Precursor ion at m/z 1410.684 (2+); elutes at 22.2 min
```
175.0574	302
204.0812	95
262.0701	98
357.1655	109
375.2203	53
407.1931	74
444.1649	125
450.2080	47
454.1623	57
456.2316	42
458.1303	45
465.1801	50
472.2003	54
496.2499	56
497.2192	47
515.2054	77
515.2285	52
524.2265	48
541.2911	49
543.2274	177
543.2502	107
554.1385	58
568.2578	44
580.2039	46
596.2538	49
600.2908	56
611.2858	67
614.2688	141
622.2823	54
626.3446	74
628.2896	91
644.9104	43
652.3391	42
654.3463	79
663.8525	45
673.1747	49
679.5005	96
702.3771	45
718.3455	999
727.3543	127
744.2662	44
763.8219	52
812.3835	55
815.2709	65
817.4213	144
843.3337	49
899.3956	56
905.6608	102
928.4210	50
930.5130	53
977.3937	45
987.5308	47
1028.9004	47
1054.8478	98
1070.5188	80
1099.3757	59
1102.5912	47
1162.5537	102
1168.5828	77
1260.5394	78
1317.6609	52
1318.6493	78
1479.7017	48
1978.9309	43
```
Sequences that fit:
* GEADAVALDGGLVYTAGVC[Propionamide]GLVPVM[Oxidation]AER (0.35)
Fragment ions: 718.3455 is y(6), 817.4213 is y(7), 930.5130 is y(8), 987.5308 is y(9), 1317.6609 is y(12), 1978.9309 is y(19), 444.1649 is b(5), 543.2502 is b(6), 614.2688 is b(7), 727.3543 is b(8), 899.3956 is b(10), 1168.5828 is b(13), 654.3463 is y(6)-CH4SO, 596.2538 is b(7)-H2O, 1318.6493 is y(12) isotope

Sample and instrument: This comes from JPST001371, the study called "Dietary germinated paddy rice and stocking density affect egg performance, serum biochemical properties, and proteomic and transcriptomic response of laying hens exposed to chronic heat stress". The sample derives from Gallus gallus. Laying hens under chronic cyclic heat stress were raised at low or high stocking density and fed diets with 0, 74 or 148 g/kg germinated paddy rice in a 2 × 3 factorial design. Serum was sampled at 0, 7 and 14 weeks and analysed by shotgun proteomics to find proteins responding to density and diet. Sample conditions: strain: Hy-line Brown; material: serum; heat stress: chronic cyclic 27-35 °C; method: nanoLC-MS/MS Q-TOF positive mode. Peptides were generated by digestion with trypsin.